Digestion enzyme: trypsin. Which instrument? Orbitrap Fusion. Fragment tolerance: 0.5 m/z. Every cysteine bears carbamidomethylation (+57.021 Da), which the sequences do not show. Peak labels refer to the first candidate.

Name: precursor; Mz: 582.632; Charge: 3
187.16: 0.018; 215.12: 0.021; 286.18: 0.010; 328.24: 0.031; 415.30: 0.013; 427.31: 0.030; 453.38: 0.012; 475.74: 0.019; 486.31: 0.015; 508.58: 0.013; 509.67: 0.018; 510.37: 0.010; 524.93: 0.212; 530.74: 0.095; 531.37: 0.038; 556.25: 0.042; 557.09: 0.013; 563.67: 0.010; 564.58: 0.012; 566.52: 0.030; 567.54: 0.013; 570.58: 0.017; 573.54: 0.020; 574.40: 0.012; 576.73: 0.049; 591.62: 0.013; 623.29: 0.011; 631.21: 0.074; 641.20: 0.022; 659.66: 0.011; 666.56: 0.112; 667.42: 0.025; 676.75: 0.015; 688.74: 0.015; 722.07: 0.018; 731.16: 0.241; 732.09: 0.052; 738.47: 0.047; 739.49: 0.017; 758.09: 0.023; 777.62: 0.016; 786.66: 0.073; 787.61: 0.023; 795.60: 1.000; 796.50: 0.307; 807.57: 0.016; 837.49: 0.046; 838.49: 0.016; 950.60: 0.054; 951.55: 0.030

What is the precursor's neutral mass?
1744.874 Da, i.e. (m/z − 1.00728) × 3.

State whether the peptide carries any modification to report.
No reportable modification.

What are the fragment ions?
566.52 = y9 2+, 631.21 = y10 2+ +E, 666.56 = y11 2+ +A, 731.16 = y12 2+ +E, 795.60 = y13 2+ +E, 530.74 = y13 3+, 524.93 = b14 3+ or y13-H2O 3+, 576.73 = precursor-H2O 3+

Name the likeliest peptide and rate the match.
- GVEEAEIIEVIDHHR	high, 99%

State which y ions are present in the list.
y9, y10, y11, y12 and y13.

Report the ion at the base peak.
Peak m/z 795.60 -> y13 2+: the last 13 residues (EEAEIIEVIDHHR), charge 2+.

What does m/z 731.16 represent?
mz=731.16; ion=y12 2+; description=the last 12 residues (EAEIIEVIDHHR), charge 2+